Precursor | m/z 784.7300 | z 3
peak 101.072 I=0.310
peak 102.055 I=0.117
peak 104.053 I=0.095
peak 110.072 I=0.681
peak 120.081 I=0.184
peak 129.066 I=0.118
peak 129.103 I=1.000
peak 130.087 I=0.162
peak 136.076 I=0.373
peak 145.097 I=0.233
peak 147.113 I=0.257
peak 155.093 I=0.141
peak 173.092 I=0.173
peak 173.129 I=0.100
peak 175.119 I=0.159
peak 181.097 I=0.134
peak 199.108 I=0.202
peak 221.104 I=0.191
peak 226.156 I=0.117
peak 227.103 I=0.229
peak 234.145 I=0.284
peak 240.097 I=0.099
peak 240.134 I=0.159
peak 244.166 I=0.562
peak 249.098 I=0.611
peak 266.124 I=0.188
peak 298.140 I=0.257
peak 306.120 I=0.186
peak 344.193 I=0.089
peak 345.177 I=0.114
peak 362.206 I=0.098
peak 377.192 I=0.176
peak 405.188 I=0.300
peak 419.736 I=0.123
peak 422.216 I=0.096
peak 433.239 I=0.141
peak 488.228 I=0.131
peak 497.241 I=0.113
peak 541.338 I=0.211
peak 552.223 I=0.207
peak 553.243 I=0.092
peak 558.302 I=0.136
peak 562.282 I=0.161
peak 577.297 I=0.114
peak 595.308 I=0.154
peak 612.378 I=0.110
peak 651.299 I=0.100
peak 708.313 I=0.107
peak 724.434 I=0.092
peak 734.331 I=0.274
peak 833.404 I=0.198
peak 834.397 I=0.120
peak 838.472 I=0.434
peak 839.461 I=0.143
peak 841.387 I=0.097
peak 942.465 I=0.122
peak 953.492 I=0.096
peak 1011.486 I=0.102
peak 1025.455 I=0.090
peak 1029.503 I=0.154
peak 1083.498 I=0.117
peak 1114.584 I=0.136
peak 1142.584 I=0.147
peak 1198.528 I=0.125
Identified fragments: 147.113 [y1], 244.166 [y2], 541.338 [y5], 612.378 [y6], 838.472 [y8], 419.736 [y8++], 953.492 [y9], 173.092 [b2], 558.302 [b5], 942.465 [b9], 1029.503 [b10], 1142.584 [b11], 129.103 [y1-H2O], 130.087 [y1-NH3], 226.156 [y2-H2O], 362.206 [y7-H2O++], 1011.486 [b10-H2O], 145.097 [a2], 1114.584 [a11], 298.140 [int(PEA)], 595.308 [int(PEAPTV)], 101.072 [Q immonium], 102.055 [E immonium]
Peptide: TATQRPEGTSLQ(deam)QDPEAPTVPK
Est. probability: 0.40
Not ruled out: TATQRPEGTSLQQ(deam)DPEAPTVPK - 0.30; TATQRPEGTSLQQDPEAPTVPK with an M+1 precursor - 0.25
Protein: Endonuclease 8-like 1 (NEIL1, Q96FI4) | Taxon: Homo sapiens | Precursor neutral mass: 2351.168 Da

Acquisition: The sample under study is from Homo sapiens. Conditions of this sample: material: peripheral blood mononuclear cells; treatment: inflammatory stimulation plus dexamethasone; extract: nuclear proteins; method: Q Exactive LC-MS/MS. Protease: trypsin. For these spectra the fragmentation method was HCD.